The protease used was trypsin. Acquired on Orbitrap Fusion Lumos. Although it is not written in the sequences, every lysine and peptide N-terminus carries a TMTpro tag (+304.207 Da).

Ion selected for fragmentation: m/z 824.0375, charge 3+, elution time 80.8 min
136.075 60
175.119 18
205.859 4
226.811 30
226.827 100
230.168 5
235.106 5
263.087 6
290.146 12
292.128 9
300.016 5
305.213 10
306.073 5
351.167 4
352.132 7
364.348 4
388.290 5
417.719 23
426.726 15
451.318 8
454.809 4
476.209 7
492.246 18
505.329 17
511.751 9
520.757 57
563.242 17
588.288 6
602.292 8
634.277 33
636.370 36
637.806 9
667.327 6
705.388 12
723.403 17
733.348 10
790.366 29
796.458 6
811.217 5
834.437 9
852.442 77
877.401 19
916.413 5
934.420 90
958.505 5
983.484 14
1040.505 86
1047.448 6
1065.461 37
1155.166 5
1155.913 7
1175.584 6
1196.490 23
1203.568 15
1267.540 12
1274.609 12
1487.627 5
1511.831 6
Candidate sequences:
1. TVMSEMGYAMMGSGVASGEDR (prob. 0.99)
Error: -2.5 ppm
Observed mass: 2469.091 Da
Residues the ladder does not order: T1-V2, G18-E19
What each peak is: 136.075 Imm-Y | 175.119 y1 | 235.106 int(YA) | 263.087 int(MM) | 290.146 y2 | 292.128 int(GYA) | 305.213 intact tag | 352.132 int(MGY) | 476.209 y4 | 505.329 b2 | 563.242 y5 | 634.277 y6 | 636.370 b3 | 705.388 b4-H2O | 723.403 b4 | 733.348 y7 | 790.366 y8 | 834.437 b5-H2O | 852.442 b5 | 877.401 y9 | 916.413 y10-H2O | 934.420 y10 | 983.484 b6 | 1040.505 b7 | 1047.448 y11-H2O | 1065.461 y11 | 1203.568 b8 | 1267.540 y13 | 1274.609 b9 | 1487.627 y15